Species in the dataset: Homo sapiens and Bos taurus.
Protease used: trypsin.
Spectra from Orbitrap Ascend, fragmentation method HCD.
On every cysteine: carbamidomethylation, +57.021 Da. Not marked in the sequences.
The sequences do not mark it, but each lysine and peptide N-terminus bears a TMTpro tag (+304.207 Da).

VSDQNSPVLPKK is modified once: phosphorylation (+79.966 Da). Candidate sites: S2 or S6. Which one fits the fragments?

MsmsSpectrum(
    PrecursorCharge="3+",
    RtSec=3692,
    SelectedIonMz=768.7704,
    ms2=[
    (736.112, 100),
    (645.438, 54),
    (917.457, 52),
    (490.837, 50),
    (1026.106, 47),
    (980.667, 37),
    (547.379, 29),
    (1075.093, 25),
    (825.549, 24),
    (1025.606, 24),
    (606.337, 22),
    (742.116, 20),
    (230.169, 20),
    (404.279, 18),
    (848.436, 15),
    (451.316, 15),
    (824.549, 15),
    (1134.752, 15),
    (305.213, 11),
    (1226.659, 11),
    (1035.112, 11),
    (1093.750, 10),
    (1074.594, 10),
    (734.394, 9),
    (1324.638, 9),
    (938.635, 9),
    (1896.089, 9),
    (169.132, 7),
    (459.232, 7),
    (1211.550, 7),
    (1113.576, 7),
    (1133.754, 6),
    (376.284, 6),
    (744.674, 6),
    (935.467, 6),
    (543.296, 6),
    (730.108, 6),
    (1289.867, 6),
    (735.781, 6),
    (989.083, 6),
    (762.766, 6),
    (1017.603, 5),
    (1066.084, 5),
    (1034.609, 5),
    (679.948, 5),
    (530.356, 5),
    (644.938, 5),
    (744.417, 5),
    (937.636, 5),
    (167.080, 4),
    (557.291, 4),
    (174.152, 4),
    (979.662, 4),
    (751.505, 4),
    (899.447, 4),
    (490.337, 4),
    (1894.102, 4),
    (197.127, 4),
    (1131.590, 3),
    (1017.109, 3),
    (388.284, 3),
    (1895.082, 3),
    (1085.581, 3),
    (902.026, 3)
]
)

The evidence from b3 at 606.337, b4 at 734.394 and b5 at 848.436 fits S6 and not S2. Localized to S6: VSDQNS(+79.97)PVLPKK.

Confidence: confident, 99%
Interpreted peaks: 736.112 -> precursor-H3PO4 3+, 645.438 -> y6 2+, 917.457 -> b6-H3PO4, 490.837 -> y3 2+, 980.667 -> y3, 547.379 -> y4 2+, 606.337 -> b3, 404.279 -> b1, 848.436 -> b5, 451.316 -> y1, 305.213 -> intact tag, 1226.659 -> b9-H3PO4, 1093.750 -> y4, 734.394 -> b4, 1324.638 -> b9, 169.132 -> int. PV-CO, 1211.550 -> b8, 1113.576 -> b8-H3PO4, 376.284 -> a1, 1289.867 -> y6, 762.766 -> precursor-H2O 3+, 679.948 -> y7-H3PO4 2+, 530.356 -> int. PK, 197.127 -> int. PV, 902.026 -> y11-H3PO4 2+